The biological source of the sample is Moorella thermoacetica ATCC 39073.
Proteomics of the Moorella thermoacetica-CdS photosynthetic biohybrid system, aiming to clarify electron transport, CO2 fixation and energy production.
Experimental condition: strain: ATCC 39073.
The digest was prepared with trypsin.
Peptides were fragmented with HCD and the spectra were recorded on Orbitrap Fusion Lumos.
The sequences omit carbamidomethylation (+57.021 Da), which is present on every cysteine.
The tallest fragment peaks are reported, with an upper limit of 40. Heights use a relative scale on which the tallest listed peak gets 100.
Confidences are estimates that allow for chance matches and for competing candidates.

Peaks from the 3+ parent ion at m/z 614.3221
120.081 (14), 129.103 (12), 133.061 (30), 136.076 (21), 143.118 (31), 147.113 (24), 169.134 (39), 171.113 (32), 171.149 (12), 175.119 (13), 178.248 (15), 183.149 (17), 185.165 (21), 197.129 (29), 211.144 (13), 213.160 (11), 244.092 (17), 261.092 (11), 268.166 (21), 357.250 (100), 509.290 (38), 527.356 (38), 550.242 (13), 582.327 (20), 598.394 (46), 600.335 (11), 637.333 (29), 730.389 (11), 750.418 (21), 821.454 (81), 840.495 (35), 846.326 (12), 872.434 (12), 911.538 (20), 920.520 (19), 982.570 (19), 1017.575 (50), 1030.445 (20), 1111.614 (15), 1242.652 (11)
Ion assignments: no ion series assigned
Rank 1: unknown
Measured neutral mass: 1839.944 Da